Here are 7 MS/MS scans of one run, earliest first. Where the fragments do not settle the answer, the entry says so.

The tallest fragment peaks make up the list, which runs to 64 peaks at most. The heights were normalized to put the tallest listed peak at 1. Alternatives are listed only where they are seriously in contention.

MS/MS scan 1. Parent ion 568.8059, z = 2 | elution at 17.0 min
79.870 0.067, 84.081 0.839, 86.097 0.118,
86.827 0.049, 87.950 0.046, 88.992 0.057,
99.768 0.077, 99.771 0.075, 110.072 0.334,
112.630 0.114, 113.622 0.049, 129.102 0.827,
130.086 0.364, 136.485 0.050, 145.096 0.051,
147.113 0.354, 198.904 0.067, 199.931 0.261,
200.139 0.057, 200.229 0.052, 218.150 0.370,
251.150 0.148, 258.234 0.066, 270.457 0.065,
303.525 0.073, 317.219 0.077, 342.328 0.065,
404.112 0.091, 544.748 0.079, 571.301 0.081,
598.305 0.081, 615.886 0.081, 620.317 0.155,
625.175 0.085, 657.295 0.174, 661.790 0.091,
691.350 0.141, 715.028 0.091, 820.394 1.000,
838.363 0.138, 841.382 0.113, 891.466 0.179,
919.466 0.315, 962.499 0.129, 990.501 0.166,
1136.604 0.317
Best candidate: (+57.02)-KRYDAEVAK
Est. probability: 0.55
Lower-ranked matches: K(+57.02)RYDAEVAK (prob. 0.15); anything else (prob. 0.30)
The site of the modification is ambiguous.
Marked peaks for the first candidate: 147.113 is y1 +K; 218.150 is y2 +A; 317.219 is y3 +V; 620.317 is b4; 691.350 is b5 +A; 820.394 is b6 +E; 919.466 is b7 +V; 990.501 is b8 +A; 129.102 is y1-H2O; 130.086 is y1-NH3; 200.139 is y2-H2O; 891.466 is a7; 1136.604 is prec; 84.081 is imm K-NH3

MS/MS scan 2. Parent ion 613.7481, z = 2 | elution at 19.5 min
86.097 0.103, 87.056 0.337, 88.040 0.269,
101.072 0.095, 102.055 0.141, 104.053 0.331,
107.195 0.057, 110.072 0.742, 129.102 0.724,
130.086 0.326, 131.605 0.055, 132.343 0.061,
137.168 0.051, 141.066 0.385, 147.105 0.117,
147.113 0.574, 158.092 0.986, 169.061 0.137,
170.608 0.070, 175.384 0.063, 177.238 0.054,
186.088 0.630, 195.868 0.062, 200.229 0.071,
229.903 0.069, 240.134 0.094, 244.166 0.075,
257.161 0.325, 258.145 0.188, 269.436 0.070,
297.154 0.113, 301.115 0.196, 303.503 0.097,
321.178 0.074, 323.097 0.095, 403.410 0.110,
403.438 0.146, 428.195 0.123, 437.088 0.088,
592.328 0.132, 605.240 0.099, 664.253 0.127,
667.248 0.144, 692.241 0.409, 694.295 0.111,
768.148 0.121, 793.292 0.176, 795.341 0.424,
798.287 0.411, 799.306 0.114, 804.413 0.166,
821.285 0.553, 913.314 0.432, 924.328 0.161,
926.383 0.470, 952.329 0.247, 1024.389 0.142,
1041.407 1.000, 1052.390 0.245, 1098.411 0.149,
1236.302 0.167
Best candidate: NADMTHEMQK, carrying a sodium ion in place of a proton (+21.982 Da) at an undetermined site
Est. probability: 0.90
Marked peaks: 147.113 is y1 +K; 694.295 is y5; 795.341 is y6 +T; 926.383 is y7 +M; 1041.407 is y8 +D; 186.088 is b2 +NA; 301.115 is b3 +D; 821.285 is b7; 952.329 is b8 +M; 129.102 is y1-H2O; 130.086 is y1-NH3; 257.161 is y2-H2O; 258.145 is y2-NH3; 1024.389 is y8-NH3; 169.061 is b2-NH3; 87.056 is a1; 158.092 is a2; 793.292 is a7; 924.328 is a8; 605.240 is prec-NH3++; 88.040 is imm D; 101.072 is imm Q; 104.053 is imm M; 110.072 is imm H

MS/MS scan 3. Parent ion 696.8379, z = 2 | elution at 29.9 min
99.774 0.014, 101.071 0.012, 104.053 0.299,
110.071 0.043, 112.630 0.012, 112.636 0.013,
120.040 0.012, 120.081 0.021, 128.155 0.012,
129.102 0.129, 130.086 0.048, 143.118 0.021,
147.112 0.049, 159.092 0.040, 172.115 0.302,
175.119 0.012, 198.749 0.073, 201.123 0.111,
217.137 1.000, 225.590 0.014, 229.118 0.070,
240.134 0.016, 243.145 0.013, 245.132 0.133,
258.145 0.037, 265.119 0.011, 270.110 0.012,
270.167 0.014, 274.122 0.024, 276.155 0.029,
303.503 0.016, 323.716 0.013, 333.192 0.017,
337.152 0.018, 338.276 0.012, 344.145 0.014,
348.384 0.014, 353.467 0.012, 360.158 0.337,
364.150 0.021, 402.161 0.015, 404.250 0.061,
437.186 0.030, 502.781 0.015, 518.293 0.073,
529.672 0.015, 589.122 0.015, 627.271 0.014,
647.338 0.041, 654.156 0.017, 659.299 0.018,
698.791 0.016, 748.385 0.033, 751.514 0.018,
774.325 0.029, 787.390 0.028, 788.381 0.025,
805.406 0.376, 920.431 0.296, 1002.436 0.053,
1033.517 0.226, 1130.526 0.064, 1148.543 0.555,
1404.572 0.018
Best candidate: MIDLDGTENKEK
Est. probability: 0.99
Marked peaks: 147.112 is y1 +K; 276.155 is y2 +E; 404.250 is y3 +K; 518.293 is y4 +N; 647.338 is y5 +E; 748.385 is y6 +T; 805.406 is y7 +G; 920.431 is y8 +D; 1033.517 is y9 +L; 1148.543 is y10 +D; 245.132 is b2 +MI; 360.158 is b3 +D; 129.102 is y1-H2O; 130.086 is y1-NH3; 258.145 is y2-H2O; 787.390 is y7-H2O; 788.381 is y7-NH3; 1130.526 is y10-H2O; 217.137 is a2; 201.123 is int ID-CO; 229.118 is int ID; 243.145 is int NK; 344.145 is int DLD; 402.161 is int GTEN; 104.053 is imm M

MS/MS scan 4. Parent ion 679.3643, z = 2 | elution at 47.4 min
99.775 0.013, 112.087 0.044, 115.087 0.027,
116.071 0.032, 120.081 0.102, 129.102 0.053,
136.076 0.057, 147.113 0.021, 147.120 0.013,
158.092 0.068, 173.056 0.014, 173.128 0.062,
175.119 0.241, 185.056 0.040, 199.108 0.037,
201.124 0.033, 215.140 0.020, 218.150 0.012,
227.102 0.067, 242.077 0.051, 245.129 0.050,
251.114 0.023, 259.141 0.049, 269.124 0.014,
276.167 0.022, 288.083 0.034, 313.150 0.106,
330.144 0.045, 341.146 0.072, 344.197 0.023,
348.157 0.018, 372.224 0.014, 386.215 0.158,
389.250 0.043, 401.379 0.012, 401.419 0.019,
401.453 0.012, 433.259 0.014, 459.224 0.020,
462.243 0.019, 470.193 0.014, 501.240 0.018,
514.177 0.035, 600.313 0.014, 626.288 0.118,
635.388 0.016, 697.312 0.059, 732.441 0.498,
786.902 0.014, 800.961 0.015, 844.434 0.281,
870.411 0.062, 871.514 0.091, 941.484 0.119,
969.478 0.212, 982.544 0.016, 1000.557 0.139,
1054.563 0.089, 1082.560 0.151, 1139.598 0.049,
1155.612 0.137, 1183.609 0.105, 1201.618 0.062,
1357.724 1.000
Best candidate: SN(-17.03)GVERPFVLTR
Est. probability: 0.70
Lower-ranked matches: anything else (prob. 0.30)
Marked peaks: 175.119 is y1 +R; 276.167 is y2 +T; 389.250 is y3 +L; 635.388 is y5 +FV; 732.441 is y6 +P; 185.056 is b2 +SN(-17.03); 242.077 is b3 +G; 341.146 is b4 +V; 470.193 is b5 +E; 626.288 is b6 +R; 870.411 is b8 +PF; 969.478 is b9 +V; 1082.560 is b10 +L; 1183.609 is b11 +T; 158.092 is y1-NH3; 259.141 is y2-NH3; 372.224 is y3-NH3; 871.514 is y7-NH3; 1000.557 is y8-NH3; 313.150 is a4; 941.484 is a9; 1054.563 is a10; 1155.612 is a11; 1357.724 is prec; 215.140 is int LT; 245.129 is int PF; 344.197 is int PFV; 112.087 is imm R-NH3; 120.081 is imm F

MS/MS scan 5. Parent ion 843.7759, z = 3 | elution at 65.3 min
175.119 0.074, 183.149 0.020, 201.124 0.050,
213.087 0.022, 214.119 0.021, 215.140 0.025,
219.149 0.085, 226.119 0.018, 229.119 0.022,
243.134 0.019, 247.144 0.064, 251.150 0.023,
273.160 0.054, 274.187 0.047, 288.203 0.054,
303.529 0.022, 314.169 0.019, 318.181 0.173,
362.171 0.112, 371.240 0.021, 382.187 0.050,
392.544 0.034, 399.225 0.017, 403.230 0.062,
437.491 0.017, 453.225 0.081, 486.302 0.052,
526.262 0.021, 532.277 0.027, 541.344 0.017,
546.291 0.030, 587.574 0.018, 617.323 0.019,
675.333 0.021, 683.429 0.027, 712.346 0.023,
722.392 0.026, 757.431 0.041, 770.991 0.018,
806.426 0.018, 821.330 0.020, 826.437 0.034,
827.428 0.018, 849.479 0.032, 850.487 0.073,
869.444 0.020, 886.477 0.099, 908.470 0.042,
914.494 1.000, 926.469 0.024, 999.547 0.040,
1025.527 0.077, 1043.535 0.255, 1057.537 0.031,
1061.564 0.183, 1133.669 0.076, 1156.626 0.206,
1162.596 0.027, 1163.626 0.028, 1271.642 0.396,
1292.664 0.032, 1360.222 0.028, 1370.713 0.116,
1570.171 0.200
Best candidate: HLC(+57.02)TSLITVNVQTPDSYLPTLR isolated at M+1
Est. probability: 0.50
Lower-ranked matches: HLC(+57.02)TSLITVN(+0.98)VQTPDSYLPTLR (prob. 0.30); HLC(+57.02)TSLITVNVQ(+0.98)TPDSYLPTLR (prob. 0.10)
A deamidated peptide is hard to tell from a heavier isotope of the unmodified one.
Marked peaks for the first candidate: 175.119 is y1 +R; 288.203 is y2 +L; 486.302 is y4 +PT; 849.479 is y7 +SYL; 1061.564 is y9 +PD; 1162.596 is y10 +T; 251.150 is b2 +HL; 712.346 is b6; 926.469 is b8 +IT; 1025.527 is b9 +V; 371.240 is y3-H2O; 1043.535 is y9-H2O; 908.470 is b8-H2O; 850.487 is y7 isotope

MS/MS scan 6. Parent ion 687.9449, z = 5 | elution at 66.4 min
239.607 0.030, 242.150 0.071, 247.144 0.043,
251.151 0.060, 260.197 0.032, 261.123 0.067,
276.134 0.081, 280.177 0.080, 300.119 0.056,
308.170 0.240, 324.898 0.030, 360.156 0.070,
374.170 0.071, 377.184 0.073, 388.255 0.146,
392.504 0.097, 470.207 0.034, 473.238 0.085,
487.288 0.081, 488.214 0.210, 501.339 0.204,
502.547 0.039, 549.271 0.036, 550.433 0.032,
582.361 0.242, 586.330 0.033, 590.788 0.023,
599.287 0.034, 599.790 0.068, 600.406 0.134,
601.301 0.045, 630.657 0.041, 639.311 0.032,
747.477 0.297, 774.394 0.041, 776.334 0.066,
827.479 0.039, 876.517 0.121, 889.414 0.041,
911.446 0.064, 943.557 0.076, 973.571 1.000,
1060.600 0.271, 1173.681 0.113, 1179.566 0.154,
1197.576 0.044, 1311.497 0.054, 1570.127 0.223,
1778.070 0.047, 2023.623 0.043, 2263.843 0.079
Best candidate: (+57.02)-HLHITDHQGTPYGSSSPDFQLSPEFVLQLK
Est. probability: 0.30
Lower-ranked matches: anything else (prob. 0.70)
Marked peaks: 260.197 is y2 +LK; 388.255 is y3 +Q; 501.339 is y4 +L; 600.406 is y5 +V; 747.477 is y6 +F; 876.517 is y7 +E; 973.571 is y8 +P; 487.288 is y8++; 1060.600 is y9 +S; 1173.681 is y10 +L; 308.170 is b2 +(+57.02)-HL; 774.394 is b6; 911.446 is b7 +H; 1197.576 is b10 +QGT; 599.287 is b10++; 1179.566 is b10-H2O; 639.311 is b11-NH3++; 280.177 is a2; 242.150 is int QL; 247.144 is int FV; 251.151 is int LH; 261.123 is int PY; 276.134 is int FQ; 300.119 is int SPD; 360.156 is int PDF; 374.170 is int PEF; 473.238 is int PEFV; 488.214 is int PDFQ; 601.301 is int PDFQL

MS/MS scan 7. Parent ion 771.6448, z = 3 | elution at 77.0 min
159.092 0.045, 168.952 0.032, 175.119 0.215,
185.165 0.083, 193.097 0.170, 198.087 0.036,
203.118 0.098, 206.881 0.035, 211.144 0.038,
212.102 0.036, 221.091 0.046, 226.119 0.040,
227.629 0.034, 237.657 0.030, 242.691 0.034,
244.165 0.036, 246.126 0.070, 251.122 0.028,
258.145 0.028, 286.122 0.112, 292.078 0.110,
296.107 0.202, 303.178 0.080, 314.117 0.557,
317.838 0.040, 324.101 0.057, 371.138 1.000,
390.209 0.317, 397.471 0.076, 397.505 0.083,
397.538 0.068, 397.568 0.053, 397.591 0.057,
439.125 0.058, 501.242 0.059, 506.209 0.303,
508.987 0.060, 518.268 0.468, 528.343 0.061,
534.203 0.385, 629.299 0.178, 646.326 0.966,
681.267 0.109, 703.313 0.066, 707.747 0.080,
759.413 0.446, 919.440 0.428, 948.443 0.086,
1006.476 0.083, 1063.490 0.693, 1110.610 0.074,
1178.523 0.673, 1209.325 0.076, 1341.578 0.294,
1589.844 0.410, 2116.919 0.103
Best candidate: C(+39.99)GLGYFMC(+57.02)YDGSC(+57.02)IQQSQR
Est. probability: 0.70
Lower-ranked matches: anything else (prob. 0.30)
Marked peaks: 175.119 is y1 +R; 303.178 is y2 +Q; 390.209 is y3 +S; 518.268 is y4 +Q; 646.326 is y5 +Q; 759.413 is y6 +I; 919.440 is y7 +C(+57.02); 1006.476 is y8 +S; 1063.490 is y9 +G; 1178.523 is y10 +D; 1341.578 is y11 +Y; 314.117 is b3 +C(+39.99)GL; 371.138 is b4 +G; 534.203 is b5 +Y; 681.267 is b6 +F; 501.242 is y4-NH3; 251.122 is y4-NH3++; 629.299 is y5-NH3; 296.107 is b3-H2O; 286.122 is a3; 506.209 is a5; 193.097 is int GY-CO; 221.091 is int GY; 292.078 is int MC(+57.02); 324.101 is int C(+57.02)Y; 439.125 is int C(+57.02)YD

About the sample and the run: The sample was sourced from Schistosoma mansoni. Experimental condition: material: esophageal fragment; time: adult, 45 days after mouse infection. The peptides come from proteins digested with trypsin.